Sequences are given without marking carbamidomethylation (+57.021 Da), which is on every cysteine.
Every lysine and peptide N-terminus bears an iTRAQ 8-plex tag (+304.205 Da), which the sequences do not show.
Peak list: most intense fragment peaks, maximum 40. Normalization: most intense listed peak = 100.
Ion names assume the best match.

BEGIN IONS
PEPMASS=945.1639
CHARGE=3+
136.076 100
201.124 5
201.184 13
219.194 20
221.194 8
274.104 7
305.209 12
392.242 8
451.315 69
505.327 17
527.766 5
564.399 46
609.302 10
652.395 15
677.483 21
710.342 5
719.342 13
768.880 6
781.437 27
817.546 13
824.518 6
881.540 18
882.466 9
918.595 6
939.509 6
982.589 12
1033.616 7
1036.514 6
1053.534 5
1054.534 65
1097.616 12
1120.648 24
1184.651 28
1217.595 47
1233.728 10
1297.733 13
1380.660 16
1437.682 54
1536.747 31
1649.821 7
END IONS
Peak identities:
- immonium Y, 136.08
- internal IS, 201.12
- internal TGD, 274.10
- whole tag, 305.21
- b1, 392.24
- y1, 451.32
- b2, 505.33
- y2, 564.40
- b3, 652.40
- y3, 677.48
- b4, 781.44
- y5-CH4SO, 817.55
- y4, 824.52
- y5, 881.54
- y6-CH4SO, 918.60
- b6, 939.51
- y6, 982.59
- y7-CH4SO, 1033.62
- b7-H2O, 1036.51
- b7, 1054.53
- y7, 1097.62
- y8-CH4SO, 1120.65
- y8, 1184.65
- b8, 1217.60
- y9-CH4SO, 1233.73
- y9, 1297.73
- b9, 1380.66
- b10, 1437.68
- b11, 1536.75
- b12, 1649.82
Candidate: SLFETGDYYGVISDTGM[Oxidation]LLK, probability 99%
Modifications: oxidation on M17
Molecular formula: C114[13C]14H201N27[15N]2O40S
Precursor mass error: -0.6 ppm
Explained intensity: 88%
Bonds covered: 18 of 19
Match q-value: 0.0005
Protein's organism: Phaeodactylum tricornutum

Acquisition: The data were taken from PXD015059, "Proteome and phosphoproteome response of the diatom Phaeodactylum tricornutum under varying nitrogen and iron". Organism of origin: Phaeodactylum tricornutum. Digestion enzyme: trypsin. Spectra were acquired on LTQ Orbitrap Velos.